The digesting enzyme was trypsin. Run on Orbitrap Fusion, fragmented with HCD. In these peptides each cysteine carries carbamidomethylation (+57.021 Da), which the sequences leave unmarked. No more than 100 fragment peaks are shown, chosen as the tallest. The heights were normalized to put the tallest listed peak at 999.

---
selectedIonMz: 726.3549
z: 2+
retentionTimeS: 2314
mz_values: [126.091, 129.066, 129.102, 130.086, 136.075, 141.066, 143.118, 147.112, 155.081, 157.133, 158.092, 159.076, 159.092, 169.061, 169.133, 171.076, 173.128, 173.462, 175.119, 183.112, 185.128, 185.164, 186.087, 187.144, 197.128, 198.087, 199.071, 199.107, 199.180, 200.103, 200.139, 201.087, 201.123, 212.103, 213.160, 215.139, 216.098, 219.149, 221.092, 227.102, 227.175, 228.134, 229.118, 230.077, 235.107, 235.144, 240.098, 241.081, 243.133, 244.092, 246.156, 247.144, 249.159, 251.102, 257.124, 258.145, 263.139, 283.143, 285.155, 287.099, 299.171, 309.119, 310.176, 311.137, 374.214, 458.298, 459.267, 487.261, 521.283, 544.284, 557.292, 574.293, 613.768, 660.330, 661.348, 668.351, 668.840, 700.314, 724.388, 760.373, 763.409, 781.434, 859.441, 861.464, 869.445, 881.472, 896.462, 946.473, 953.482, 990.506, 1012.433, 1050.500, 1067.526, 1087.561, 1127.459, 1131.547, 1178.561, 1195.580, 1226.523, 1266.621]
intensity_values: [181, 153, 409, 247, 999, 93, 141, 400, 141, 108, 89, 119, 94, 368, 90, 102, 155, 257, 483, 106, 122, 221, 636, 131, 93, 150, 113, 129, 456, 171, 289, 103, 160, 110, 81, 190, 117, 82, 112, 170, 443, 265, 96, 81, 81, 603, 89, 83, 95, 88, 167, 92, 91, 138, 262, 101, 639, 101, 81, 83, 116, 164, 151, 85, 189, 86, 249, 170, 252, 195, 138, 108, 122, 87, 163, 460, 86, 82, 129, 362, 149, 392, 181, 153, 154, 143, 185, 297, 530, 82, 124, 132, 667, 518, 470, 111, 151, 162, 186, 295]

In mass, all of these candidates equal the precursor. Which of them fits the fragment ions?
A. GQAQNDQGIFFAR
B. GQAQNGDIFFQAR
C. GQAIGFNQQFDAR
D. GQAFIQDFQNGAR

GQAQNGDIFFQAR, candidate B. Matched b and y ions stand at 8 for A, 13 for B, 7 for C and 7 for D.

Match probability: 99%
Annotated peaks:
175.119  y1
246.156  y2
374.214  y3
521.283  y4
668.351  y5
781.434  y6
896.462  y7
953.482  y8
1067.526  y9
1195.580  y10
1266.621  y11
186.087  b2
257.124  b3
1050.500  y9-NH3
1178.561  y10-NH3
169.061  b2-NH3
240.098  b3-NH3
158.092  a2
287.099  internal-NGD